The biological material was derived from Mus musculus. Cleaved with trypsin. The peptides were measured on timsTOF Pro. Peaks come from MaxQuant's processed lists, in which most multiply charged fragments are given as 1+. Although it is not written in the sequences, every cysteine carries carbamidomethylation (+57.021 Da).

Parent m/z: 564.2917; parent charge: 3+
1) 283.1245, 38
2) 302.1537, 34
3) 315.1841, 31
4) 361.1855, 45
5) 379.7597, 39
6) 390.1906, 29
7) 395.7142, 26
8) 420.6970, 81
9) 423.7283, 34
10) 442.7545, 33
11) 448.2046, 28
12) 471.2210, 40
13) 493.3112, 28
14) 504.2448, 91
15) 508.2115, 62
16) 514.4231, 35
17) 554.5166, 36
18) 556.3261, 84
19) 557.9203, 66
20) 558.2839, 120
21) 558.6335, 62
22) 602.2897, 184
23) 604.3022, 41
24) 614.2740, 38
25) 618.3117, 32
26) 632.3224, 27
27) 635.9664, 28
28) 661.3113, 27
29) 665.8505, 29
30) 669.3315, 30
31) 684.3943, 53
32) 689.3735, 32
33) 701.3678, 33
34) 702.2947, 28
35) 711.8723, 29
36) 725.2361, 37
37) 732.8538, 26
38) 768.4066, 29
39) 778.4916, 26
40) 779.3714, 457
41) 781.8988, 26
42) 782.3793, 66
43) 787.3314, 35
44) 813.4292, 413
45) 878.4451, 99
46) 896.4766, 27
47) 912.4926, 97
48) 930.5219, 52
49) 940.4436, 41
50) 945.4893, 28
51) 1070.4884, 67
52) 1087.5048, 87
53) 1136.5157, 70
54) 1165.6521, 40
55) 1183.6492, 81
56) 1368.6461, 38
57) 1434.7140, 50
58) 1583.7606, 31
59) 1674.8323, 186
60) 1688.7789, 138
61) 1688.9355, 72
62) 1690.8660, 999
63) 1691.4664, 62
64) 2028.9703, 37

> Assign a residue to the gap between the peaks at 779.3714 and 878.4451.
The two peaks differ by 99.0737; this matches valine (V), residue mass 99.0684.

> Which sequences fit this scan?
1) KQWLQEVK(hib)GM(ox)ADR: fairly confident

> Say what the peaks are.
361.1855	y3
508.2115	y4
283.1245	y5^2
779.3714	y6
390.1906	y6^2
878.4451	y7
504.2448	y8^2
1434.7140	y11
781.8988	y12^2
556.3261	b4
684.3943	b5
813.4292	b6
912.4926	b7
1183.6492	b9
665.8505	b10^2
701.3678	b11^2
1165.6521	b9-H2O
558.2839	p-H2O^3
1690.8660	p

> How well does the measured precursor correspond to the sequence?
Calculated m/z 564.2909 implies an error of +1.4 ppm.